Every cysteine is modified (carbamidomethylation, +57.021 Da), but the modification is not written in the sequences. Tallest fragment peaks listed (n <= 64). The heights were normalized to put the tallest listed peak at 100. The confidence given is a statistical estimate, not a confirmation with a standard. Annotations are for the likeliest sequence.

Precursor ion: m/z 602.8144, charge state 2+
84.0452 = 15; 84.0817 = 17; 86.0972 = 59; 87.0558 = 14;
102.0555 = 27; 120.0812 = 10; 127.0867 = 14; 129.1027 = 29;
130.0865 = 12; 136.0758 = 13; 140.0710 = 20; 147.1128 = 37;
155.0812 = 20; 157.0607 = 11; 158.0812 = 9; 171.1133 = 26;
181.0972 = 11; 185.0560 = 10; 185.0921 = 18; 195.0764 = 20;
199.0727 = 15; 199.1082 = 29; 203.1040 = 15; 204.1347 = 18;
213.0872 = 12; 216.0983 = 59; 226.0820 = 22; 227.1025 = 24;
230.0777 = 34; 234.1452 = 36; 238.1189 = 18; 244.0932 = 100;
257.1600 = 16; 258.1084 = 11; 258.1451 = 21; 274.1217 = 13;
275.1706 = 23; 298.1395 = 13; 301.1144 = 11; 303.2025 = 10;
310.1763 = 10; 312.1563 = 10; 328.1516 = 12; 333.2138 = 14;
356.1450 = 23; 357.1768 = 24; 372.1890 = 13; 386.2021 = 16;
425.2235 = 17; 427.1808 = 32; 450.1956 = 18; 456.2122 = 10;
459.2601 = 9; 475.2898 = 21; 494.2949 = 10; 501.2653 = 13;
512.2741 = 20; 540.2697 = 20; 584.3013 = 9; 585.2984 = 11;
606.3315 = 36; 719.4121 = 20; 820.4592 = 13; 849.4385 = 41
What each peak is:
147.1128 y1 +K
234.1452 y2 +S
333.2138 y3 +V
475.2898 y5 +AA
606.3315 y6 +M
719.4121 y7 +L
820.4592 y8 +T
459.2601 y9^2 +P
129.1027 y1-18
130.0865 y1-17
213.0872 b2-18
102.0555 a1
203.1040 a2
258.1451 internal-AVS
274.1217 internal-MAA
357.1768 internal-TGPT
84.0452 imm E-18
84.0817 imm K-17
86.0972 imm L/I
Interpretation: ETGPTLMAAVSK
Certainty: 99%
Mods: none | Formula: C51H89N13O18S | Monoisotopic mass: 1203.6169 Da | Error: -2.2 ppm | Matched intensity: 33% | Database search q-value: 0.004 | Source protein: Fatty acid synthase (FASN, A0ABI7YDG3) | Residues: 2022-2033 | Neutral mass: 1203.614 Da

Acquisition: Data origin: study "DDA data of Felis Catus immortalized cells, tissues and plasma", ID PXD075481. The sample under study is from Felis catus. The sample: material: brain tissue; health: healthy. Enzyme used for proteolysis: trypsin. Fragmentation by HCD; spectra measured on Q Exactive HF.